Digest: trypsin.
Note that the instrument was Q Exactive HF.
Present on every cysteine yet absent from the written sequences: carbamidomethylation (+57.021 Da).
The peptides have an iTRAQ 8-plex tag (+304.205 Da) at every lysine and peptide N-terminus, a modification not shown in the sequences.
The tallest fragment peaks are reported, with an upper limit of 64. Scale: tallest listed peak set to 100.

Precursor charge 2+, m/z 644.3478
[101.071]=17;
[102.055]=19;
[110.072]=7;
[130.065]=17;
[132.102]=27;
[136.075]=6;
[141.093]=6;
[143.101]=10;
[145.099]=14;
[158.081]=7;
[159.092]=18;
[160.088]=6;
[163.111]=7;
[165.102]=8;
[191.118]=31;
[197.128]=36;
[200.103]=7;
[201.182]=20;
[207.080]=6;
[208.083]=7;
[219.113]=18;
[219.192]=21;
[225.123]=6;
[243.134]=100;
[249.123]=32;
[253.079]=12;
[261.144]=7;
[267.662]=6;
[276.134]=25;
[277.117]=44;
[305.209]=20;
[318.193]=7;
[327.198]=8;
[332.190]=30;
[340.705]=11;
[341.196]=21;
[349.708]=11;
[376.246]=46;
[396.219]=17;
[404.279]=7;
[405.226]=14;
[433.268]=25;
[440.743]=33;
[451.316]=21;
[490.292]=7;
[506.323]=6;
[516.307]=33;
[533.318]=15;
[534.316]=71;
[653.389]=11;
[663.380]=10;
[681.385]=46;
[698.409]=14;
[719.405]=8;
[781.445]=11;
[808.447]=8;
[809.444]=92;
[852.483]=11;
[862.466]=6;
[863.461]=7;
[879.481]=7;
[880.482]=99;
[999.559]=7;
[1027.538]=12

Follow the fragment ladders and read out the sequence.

A precursor at m/z 644.3478 with charge 2+ means a neutral mass of 1286.681 Da.

b ladder as read from the N-terminus, with a proton (1.007) as the base:
b1 376.246: +375.239 = A with the terminal +304.21
b2 433.268: +57.022 = G
b3 534.316: +101.048 = T
b4 681.385: +147.069 = F
b5 809.444: +128.059 = Q
b6 880.482: +71.038 = A
b7 1027.538: +147.056 = F
Mass difference, last b ion to MH+ minus H2O: 242.14 = a gap that may be E + L/I (this step gives no order)

These singly charged ions give only part of the sequence: AGTFQAF{242.14}.

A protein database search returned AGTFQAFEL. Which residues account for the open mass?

242.14: EL, 242.127 by calculation
The peptide's calculated mass is 1286.681 Da.

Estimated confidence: firm
Fragment annotation: imm. Q = 101.071, imm. E = 102.055, y_1+ = 132.102, int. AF-CO = 191.118, int. QA = 200.103, int. AF = 219.113, y_2-H2O+ = 243.134, int. TF = 249.123, y_2+ = 261.144, int. FQ = 276.134, int. FE = 277.117, whole tag = 305.209, b_1+ = 376.246, b_2+ = 433.268, a_3+ = 506.323, b_3-H2O+ = 516.307, b_3+ = 534.316, a_4+ = 653.389, b_4-H2O+ = 663.380, b_4+ = 681.385, a_5+ = 781.445, b_5+ = 809.444, a_6+ = 852.483, b_6-H2O+ = 862.466, b_6-NH3+ = 863.461, b_6+ = 880.482, a_7+ = 999.559, b_7+ = 1027.538